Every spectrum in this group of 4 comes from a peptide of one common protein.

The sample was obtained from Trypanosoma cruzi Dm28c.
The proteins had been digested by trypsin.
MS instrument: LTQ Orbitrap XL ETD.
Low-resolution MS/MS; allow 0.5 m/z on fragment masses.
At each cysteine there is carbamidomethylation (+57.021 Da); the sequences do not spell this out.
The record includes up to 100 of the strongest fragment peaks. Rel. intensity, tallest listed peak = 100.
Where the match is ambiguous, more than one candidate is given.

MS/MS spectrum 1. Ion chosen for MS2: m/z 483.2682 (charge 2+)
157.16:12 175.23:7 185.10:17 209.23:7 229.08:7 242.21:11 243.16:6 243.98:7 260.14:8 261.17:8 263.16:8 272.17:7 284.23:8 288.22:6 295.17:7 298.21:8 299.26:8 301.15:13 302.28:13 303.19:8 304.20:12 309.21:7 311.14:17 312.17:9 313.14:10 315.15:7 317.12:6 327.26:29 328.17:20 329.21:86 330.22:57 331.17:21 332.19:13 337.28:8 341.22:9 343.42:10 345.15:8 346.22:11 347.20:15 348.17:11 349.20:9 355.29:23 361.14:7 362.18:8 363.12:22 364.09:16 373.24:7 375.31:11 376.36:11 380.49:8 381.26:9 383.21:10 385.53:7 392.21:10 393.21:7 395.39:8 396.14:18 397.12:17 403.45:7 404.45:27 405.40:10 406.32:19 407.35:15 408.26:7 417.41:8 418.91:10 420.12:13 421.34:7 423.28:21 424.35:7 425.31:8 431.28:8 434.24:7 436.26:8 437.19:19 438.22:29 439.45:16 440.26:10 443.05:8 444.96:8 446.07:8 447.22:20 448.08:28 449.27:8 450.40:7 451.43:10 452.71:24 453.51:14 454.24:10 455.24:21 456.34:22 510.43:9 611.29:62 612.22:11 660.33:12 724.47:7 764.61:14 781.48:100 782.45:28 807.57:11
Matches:
- ALGITESFK	confident, 99%
Peaks accounted for: 381.26 -> y3 +SFK, 510.43 -> y4 +E, 611.29 -> y5 +T, 724.47 -> y6 +I, 781.48 -> y7 +G, 185.10 -> b2 +AL, 242.21 -> b3 +G, 355.29 -> b4 +I, 456.34 -> b5 +T, 337.28 -> b4-H2O, 157.16 -> a2, 612.22 -> y5 iso1, 782.45 -> y7 iso1

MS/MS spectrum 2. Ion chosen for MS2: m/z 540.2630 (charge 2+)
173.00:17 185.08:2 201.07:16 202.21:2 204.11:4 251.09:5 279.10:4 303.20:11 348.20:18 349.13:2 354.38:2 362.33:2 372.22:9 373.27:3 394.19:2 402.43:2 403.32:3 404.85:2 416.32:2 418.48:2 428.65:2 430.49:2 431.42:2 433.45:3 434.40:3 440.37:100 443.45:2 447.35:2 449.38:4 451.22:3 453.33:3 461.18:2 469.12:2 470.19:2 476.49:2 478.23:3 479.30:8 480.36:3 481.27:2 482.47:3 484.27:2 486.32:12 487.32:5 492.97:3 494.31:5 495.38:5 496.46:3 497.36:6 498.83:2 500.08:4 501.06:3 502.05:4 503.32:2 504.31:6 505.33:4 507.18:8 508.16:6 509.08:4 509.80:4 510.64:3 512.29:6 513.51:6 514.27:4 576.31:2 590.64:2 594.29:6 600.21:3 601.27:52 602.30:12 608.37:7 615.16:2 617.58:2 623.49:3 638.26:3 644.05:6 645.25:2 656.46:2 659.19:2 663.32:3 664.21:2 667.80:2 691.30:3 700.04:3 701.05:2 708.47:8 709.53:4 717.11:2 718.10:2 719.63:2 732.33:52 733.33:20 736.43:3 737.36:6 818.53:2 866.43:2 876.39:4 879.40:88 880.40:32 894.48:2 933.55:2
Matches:
- SLFMDNPAGK	confident, 99%
Peaks accounted for: 204.11 -> y2 +GK, 372.22 -> y4 +PA, 486.32 -> y5 +N, 601.27 -> y6 +D, 732.33 -> y7 +M, 879.40 -> y8 +F, 440.37 -> y8²⁺, 201.07 -> b2 +SL, 348.20 -> b3 +F, 479.30 -> b4 +M, 594.29 -> b5 +D, 708.47 -> b6 +N, 876.39 -> b8 +PA, 461.18 -> b4-H2O, 576.31 -> b5-H2O, 691.30 -> b6-NH3, 173.00 -> a2, 451.22 -> a4, 373.27 -> y4 iso1, 480.36 -> b4 iso1, 602.30 -> y6 iso1, 709.53 -> b6 iso1, 733.33 -> y7 iso1, 880.40 -> y8 iso1

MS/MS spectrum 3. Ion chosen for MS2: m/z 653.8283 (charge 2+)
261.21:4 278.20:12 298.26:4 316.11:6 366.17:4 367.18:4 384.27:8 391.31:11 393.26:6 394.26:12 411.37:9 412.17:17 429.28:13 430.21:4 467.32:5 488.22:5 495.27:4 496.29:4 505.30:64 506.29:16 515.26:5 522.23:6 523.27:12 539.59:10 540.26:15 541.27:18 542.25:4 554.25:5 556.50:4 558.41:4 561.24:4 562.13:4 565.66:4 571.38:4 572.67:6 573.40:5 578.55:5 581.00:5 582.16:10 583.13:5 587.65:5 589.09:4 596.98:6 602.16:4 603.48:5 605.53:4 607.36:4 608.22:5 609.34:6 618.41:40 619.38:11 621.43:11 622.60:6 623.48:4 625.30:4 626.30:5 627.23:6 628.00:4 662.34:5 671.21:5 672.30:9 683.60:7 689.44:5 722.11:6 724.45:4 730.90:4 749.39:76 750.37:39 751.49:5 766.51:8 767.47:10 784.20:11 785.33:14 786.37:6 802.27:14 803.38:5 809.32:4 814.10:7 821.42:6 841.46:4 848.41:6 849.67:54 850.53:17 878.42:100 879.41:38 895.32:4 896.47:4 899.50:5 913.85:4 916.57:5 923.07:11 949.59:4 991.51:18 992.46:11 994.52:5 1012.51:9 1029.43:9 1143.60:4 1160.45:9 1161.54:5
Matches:
- GSGNLEMINIMK	confident, 99%
Peaks accounted for: 278.20 -> y2 +MK, 391.31 -> y3 +I, 505.30 -> y4 +N, 618.41 -> y5 +I, 749.39 -> y6 +M, 878.42 -> y7 +E, 991.51 -> y8 +L, 582.16 -> y10²⁺ +GN, 316.11 -> b4, 429.28 -> b5 +L, 558.41 -> b6 +E, 689.44 -> b7 +M, 802.27 -> b8 +I, 916.57 -> b9 +N, 1029.43 -> b10 +I, 1160.45 -> b11 +M, 488.22 -> y4-NH3, 412.17 -> b5-NH3, 540.26 -> b6-H2O, 541.27 -> b6-NH3, 671.21 -> b7-H2O, 672.30 -> b7-NH3, 785.33 -> b8-NH3, 899.50 -> b9-NH3, 1012.51 -> b10-NH3, 1143.60 -> b11-NH3, 430.21 -> b5 iso1, 506.29 -> y4 iso1, 542.25 -> b6-NH3 iso1, 619.38 -> y5 iso1, 750.37 -> y6 iso1, 786.37 -> b8-NH3 iso1, 803.38 -> b8 iso1, 879.41 -> y7 iso1, 992.46 -> y8 iso1, 1161.54 -> b11 iso1

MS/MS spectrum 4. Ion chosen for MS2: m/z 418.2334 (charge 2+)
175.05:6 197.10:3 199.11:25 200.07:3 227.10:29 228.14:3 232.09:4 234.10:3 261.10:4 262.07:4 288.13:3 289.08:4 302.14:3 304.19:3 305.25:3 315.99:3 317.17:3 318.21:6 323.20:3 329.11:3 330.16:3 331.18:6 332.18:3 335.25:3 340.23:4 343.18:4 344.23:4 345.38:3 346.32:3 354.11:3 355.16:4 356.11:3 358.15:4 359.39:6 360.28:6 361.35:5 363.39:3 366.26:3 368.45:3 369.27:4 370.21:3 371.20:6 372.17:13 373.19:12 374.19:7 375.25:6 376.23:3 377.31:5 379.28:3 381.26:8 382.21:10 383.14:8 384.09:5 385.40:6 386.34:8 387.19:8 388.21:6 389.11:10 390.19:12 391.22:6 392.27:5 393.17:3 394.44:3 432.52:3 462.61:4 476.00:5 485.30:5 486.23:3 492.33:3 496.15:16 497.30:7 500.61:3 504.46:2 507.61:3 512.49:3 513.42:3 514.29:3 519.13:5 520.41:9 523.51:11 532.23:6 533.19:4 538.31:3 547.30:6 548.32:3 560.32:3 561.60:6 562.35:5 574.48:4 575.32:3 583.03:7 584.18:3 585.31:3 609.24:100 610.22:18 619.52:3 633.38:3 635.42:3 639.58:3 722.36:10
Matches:
- ILIDM[+15.9949]SK	fairly confident, 95%
Peaks accounted for: 234.10 -> y2 +SK, 496.15 -> y4 +DM[+15.9949], 609.24 -> y5 +I, 722.36 -> y6 +L, 227.10 -> b2 +IL, 340.23 -> b3 +I, 199.11 -> a2, 497.30 -> y4 iso1, 610.22 -> y5 iso1

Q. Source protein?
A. CCT-beta (TCDM_04540, V5BL37).

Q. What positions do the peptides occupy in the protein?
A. SLFMDNPAGK (72-81), ILIDMSK (82-88), GSGNLEMINIMK (191-202), ALGITESFK (489-497).

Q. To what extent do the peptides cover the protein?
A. Residue count: 38 covered of 529 total (7%).